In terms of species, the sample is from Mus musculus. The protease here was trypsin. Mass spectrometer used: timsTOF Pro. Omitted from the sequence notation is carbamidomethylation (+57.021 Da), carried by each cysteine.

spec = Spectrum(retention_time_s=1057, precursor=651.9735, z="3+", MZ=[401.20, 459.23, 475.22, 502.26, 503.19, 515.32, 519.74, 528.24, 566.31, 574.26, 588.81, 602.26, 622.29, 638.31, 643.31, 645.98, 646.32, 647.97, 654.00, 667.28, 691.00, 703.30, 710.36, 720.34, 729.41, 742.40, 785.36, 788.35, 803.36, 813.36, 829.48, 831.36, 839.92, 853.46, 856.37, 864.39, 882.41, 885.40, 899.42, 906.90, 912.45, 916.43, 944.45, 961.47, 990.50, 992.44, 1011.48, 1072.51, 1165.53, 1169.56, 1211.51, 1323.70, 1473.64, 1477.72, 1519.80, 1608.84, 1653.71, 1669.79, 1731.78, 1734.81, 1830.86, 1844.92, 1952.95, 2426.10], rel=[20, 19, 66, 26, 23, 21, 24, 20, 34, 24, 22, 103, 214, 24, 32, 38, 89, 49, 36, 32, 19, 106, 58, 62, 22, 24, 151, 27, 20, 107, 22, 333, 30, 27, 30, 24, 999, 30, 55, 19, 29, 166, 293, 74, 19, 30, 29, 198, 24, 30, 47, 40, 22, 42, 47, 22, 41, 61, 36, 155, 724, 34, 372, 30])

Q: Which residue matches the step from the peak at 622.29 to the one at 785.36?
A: With a residue mass of 163.06, tyrosine (Y) matches the gap of 163.07.

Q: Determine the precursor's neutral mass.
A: First m/z − 1.00728, then × 3: 1952.899 Da.

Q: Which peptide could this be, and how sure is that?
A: SDYHVTQLQPYFENGR
Reliability: 99%

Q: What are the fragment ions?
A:
* 475.22 = y4
* 622.29 = y5
* 785.36 = y6
* 882.41 = y7
* 503.19 = b4
* 602.26 = b5
* 703.30 = b6
* 831.36 = b7
* 944.45 = b8
* 1072.51 = b9
* 1169.56 = b10
* 864.39 = y7-18
* 1734.81 = y14-17
* 813.36 = b7-18
* 528.24 = b9-17(2+)
* 574.26 = a5
* 803.36 = a7

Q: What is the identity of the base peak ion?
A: What appears at m/z 882.41 is y7, namely the last 7 residues (PYFENGR), charge 1+.

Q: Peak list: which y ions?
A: y4, y5, y6 and y7.